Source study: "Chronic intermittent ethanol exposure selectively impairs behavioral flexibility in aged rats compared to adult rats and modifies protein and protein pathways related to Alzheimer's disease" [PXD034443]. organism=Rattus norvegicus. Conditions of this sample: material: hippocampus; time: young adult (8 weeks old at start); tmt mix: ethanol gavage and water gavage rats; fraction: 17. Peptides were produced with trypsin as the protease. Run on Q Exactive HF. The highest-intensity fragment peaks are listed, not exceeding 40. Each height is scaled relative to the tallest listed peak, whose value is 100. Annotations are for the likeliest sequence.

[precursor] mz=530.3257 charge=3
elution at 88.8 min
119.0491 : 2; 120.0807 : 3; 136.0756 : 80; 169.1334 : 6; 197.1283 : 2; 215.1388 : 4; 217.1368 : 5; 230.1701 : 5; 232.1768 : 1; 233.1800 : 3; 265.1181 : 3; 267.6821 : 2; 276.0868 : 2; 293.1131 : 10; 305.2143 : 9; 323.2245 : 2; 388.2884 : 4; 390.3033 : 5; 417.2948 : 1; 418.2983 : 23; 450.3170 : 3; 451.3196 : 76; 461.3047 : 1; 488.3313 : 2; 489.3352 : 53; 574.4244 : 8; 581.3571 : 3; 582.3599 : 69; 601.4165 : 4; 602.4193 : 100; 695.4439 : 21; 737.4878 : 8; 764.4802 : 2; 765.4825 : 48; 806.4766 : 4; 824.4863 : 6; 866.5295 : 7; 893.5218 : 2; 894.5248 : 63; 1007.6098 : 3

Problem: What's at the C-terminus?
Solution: Lysine, K.

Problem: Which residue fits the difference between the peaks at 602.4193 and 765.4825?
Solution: The spacing of 163.0632 matches tyrosine (Y), whose residue mass is 163.0633.

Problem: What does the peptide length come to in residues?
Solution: Length: 8 residues.

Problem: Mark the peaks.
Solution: 451.3196 (y1); 582.3599 (y2); 695.4439 (y3); 824.4863 (y4); 418.2983 (b1); 489.3352 (b2); 602.4193 (b3); 765.4825 (b4); 894.5248 (b5); 1007.6098 (b6); 806.4766 (y4-18); 390.3033 (a1); 574.4244 (a3); 737.4878 (a4); 866.5295 (a5); 265.1181 (int YE-28); 293.1131 (int YE); 136.0756 (Imm-Y); 305.2143 (intact tag)

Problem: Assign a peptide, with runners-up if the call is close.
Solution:
  (tmtpro)-IALYELMK(tmtpro)	0.99

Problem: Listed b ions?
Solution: b1, b2, b3, b4, b5 and b6.